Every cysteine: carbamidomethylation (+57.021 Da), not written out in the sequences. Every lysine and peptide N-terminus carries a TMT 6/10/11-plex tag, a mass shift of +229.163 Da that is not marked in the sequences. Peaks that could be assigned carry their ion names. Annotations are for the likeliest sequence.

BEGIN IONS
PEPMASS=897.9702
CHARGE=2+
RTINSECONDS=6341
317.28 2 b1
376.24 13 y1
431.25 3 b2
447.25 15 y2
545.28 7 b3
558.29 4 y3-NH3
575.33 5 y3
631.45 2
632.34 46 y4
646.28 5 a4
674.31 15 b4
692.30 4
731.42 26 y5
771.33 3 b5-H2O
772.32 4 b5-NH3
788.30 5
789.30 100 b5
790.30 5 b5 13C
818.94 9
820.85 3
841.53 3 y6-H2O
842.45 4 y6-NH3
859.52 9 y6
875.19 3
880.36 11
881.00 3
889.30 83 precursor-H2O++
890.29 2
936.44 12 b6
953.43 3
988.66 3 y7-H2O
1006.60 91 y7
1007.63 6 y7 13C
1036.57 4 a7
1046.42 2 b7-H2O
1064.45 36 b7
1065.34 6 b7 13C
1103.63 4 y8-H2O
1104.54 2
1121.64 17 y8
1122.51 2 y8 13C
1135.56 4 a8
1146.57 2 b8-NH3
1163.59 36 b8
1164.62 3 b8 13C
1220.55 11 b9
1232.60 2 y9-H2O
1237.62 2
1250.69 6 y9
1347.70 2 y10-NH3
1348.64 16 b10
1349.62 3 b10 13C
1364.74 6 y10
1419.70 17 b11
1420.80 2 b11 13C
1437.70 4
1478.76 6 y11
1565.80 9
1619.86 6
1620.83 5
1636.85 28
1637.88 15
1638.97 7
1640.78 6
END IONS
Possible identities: {"SNNEDFQVGQAK": "99%"}
Modifications: only the fixed ones
Chemical formula: C71[13C]8H125N19[15N]2O26
Mass error: -3.1 ppm
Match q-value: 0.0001
Protein match: Transketolase (Tkt, P50137)
Protein positions: 482-493
Order taken from the database: none

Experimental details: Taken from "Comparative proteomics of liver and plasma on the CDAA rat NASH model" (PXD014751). Material from Rattus norvegicus was analysed. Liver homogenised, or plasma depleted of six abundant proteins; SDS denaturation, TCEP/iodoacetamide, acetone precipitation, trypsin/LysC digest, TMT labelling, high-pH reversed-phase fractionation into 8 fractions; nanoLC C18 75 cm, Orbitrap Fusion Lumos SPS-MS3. Conditions of this sample: strain: Han Wistar (RjHan:WI); time: 12 weeks on diet; diet: CDAA and CSAA animals mixed in one TMT plex. The digesting enzyme was trypsin. Data were collected with CID fragmentation on Orbitrap Fusion Lumos. Fragment masses are of low resolution, good to about 0.5 m/z.